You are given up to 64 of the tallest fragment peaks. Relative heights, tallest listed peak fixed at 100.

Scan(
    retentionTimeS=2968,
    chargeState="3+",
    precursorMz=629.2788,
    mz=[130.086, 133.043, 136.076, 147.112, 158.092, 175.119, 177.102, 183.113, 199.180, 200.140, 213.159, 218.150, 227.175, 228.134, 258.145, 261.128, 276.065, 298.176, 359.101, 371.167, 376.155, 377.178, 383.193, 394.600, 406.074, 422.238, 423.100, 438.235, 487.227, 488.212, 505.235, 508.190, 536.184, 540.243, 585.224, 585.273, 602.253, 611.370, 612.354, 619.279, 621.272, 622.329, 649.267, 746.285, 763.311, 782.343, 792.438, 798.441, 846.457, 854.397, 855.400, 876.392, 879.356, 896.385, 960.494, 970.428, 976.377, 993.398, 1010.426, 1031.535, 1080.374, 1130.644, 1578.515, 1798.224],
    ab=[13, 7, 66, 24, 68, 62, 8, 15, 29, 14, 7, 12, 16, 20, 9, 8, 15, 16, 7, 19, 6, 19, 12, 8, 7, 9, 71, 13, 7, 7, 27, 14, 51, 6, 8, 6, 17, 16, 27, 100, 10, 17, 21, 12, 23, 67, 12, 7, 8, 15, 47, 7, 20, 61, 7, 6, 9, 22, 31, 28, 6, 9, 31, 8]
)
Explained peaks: a1 at 133.04, immonium Y at 136.08, y1-NH3 at 158.09, y1 at 175.12, internal LL-CO at 199.18, internal LN-CO at 200.14, internal LL at 227.18, internal LN at 228.13, internal M(ox)L at 261.13, b2 at 276.07, b3-CH4SO at 359.10, internal DM(ox)L at 376.16, y3 at 377.18, b3 at 423.10, y4-H2O at 487.23, y4-NH3 at 488.21, y4 at 505.24, a4 at 508.19, b4 at 536.18, b5-CH4SO at 585.27, y5-NH3 at 602.25, y5 at 619.28, a5 at 621.27, b5 at 649.27, b6-NH3 at 746.29, b6 at 763.31, y6 at 782.34, y14-H2O(2+) at 854.40, b7 at 876.39, y7-NH3 at 879.36, y7 at 896.39, y8-NH3 at 993.40, y8 at 1010.43
Shortlist:
* C(cam)DM(ox)LLNLNNYNQSDR (99%)
Formula: C75H120N24O29S2
Theoretical neutral mass: 1884.8094 Da
Error: +2.7 ppm
Share of listed intensity explained: 69%
Bonds covered: 12 of 14
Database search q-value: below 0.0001
Source protein: Crp-related (G4V7B6)
Species: Schistosoma mansoni
Order not fixed by the main ion series: C1-D2, S13-D14

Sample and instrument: The sample derives from Schistosoma mansoni. Recorded for this sample: material: esophageal fragment; time: adult, 45 days after mouse infection. Digestion was done with trypsin.